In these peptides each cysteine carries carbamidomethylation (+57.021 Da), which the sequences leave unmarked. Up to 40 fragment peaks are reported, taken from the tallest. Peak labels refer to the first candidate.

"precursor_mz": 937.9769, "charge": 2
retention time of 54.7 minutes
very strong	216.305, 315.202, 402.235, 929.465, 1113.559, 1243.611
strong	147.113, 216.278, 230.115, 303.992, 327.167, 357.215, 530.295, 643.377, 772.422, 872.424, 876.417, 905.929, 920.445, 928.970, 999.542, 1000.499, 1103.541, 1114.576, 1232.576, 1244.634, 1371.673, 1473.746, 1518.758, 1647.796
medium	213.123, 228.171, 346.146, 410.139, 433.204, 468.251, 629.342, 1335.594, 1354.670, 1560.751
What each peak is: 147.11: y1, 228.17: b2, 315.20: y3, 357.22: b3, 402.24: y4, 530.30: y5, 643.38: y6, 772.42: y7, 876.42: b7, 928.97: precursor-H2O(2+), 929.47: precursor-NH3(2+), 999.54: y9, 1103.54: b9, 1114.58: y10, 1232.58: b10, 1243.61: y11, 1354.67: y12-NH3, 1371.67: y12, 1473.75: b12, 1518.76: y13, 1560.75: b13, 1647.80: y14
Rank 1: KVEFQEN(+0.98)NIELQSPAK 99%
Mods: deamidation on N7
Chemical formula: C82H131N21O29
Calculated monoisotopic mass: 1873.9422 Da
Precursor mass error: -1.6 ppm
Backbone bonds with an ion: 12 of 15
Precursor neutral mass: 1873.939 Da

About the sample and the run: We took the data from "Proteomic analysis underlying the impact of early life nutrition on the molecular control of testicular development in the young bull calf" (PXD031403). Sample source (organism): Bos taurus. Sample conditions: material: testes parenchyma. The digestion used trypsin. Acquired on Q Exactive with HCD.